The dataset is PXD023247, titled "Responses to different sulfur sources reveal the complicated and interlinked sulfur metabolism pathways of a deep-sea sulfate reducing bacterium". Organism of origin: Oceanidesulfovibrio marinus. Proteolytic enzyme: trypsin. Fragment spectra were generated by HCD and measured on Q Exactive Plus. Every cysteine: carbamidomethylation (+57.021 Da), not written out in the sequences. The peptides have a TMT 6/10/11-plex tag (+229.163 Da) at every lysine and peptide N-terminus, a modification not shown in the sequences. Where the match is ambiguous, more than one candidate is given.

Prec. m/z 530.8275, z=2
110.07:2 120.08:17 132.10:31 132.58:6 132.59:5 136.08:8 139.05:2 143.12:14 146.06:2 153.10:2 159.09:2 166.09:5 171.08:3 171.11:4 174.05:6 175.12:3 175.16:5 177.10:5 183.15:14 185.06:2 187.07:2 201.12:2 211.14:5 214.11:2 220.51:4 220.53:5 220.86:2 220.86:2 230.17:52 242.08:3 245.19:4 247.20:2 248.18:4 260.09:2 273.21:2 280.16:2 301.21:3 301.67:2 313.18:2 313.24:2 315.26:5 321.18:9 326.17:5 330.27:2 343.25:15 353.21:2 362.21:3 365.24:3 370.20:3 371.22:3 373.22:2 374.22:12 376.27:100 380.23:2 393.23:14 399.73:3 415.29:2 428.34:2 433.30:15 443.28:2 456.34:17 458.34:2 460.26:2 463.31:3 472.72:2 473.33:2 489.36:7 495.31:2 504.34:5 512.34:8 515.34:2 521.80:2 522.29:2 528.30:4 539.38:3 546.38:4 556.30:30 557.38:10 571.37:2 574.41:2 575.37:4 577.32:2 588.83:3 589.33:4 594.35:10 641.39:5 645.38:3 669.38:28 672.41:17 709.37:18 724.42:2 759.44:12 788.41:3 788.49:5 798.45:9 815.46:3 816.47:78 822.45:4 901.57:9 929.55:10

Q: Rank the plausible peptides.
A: ILTDSGII
Probability: 99%
Runners-up: none

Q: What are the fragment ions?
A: 816.47 -> b6, 230.17 -> cleaved tag, 132.10 -> y1, 456.34 -> b2, 672.41 -> b4, 343.25 -> b1, 759.44 -> b5, 929.55 -> b7, 557.38 -> b3, 798.45 -> b6-H2O, 315.26 -> a1, 245.19 -> y2, 242.08 -> int(DSG-H2O), 539.38 -> b3-H2O, 428.34 -> a2, 260.09 -> int(DSG)

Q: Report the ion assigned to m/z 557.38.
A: m/z: 557.38 | Ion: b3 | Description: the first 3 residues (ILT), charge 1+

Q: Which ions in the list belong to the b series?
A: b1, b2, b3, b4, b5, b6 and b7.